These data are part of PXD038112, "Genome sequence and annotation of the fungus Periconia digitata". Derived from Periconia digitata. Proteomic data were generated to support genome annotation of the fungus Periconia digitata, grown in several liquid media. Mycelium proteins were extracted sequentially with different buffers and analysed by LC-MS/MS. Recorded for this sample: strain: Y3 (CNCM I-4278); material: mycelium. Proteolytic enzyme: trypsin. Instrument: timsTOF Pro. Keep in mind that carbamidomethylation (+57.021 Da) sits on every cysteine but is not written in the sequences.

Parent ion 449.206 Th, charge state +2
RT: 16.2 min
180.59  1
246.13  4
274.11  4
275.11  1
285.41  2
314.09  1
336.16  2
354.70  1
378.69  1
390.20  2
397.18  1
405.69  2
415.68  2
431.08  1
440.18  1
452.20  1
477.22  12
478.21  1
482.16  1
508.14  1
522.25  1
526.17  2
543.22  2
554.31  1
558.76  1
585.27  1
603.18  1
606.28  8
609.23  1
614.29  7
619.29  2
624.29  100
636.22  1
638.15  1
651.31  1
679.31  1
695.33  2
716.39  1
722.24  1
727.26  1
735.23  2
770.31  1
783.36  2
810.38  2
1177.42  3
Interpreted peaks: 390.20 y3, 477.22 y4, 624.29 y5, 810.38 y6, 405.69 y6^2+, 274.11 b2, 606.28 y5-H2O, 397.18 y6-NH3^2+, 246.13 a2
Likeliest peptide: SWFSNEK
Estimated confidence: secure, 99%
Calculated monoisotopic mass: 896.4028 Da
Matched intensity: 71%
From protein: PPM-type phosphatase domain-containing protein (PDIGIT_LOCUS11490, A0A9W4XXS0)
Organism: Periconia digitata
Order taken from the database: N5-K7